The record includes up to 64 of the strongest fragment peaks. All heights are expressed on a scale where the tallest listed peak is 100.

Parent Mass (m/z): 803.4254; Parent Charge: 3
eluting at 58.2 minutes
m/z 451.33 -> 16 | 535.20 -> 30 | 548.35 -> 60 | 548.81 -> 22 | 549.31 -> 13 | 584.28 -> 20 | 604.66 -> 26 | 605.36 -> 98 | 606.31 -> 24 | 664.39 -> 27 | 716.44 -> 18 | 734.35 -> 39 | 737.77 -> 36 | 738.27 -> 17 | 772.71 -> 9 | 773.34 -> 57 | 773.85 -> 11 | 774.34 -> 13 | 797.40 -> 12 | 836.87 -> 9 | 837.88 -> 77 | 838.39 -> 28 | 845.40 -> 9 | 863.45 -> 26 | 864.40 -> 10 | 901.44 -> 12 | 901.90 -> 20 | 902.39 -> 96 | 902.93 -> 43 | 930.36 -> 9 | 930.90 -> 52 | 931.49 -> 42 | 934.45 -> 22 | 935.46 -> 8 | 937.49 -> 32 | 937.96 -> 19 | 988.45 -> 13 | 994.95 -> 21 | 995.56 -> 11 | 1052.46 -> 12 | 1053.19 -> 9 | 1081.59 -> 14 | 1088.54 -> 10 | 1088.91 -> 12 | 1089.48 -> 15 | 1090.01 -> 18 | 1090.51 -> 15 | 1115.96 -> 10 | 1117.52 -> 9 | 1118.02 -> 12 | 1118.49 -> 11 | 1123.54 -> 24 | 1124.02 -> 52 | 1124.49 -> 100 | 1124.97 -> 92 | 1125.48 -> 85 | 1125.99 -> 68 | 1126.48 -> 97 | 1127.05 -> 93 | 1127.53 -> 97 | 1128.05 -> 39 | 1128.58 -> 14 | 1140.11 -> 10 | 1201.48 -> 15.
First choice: [TMTpro]-DDK[TMTpro]EAC[Carbamidomethyl]FAEEGPK[TMTpro]
Est. probability: 99%
Alternative assignments: none in contention
Error: +1.4 ppm
Explained intensity: 40%
Termini: one end was not made by the enzyme
Residues the ladder does not order: K3-E4
Annotation: y1 at 451.33, y2 at 548.35, y3 at 605.36, y4 at 734.35, y5 at 863.45, y6 at 934.45, y7 at 1081.59, y11²⁺ at 937.49, y12²⁺ at 994.95, b2 at 535.20, b4²⁺ at 548.81, b5²⁺ at 584.28, b6²⁺ at 664.39, b7²⁺ at 737.77, b8²⁺ at 773.34, b9²⁺ at 837.88, b10²⁺ at 902.39, b11²⁺ at 930.90, y4-H2O at 716.44, y5-H2O at 845.40, precursor-H2O³⁺ at 797.40, y3 iso1 at 606.31, y5 iso1 at 864.40, y6 iso1 at 935.46

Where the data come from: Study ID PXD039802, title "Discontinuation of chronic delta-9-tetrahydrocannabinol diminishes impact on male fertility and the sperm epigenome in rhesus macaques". Sample species: Macaca mulatta. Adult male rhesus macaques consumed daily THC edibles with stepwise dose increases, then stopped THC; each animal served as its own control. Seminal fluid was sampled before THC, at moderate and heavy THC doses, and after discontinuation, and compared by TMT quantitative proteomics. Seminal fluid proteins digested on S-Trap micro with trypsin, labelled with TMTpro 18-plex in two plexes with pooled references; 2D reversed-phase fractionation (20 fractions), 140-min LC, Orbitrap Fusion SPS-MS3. Sample details: run type: fraction series; material: seminal fluid; mixed conditions: pre-THC, moderate THC, heavy THC and post-discontinuation samples plus pooled reference. Protein cleavage by trypsin. Instrument used: Orbitrap Fusion. Fragment tolerance: 0.5 m/z.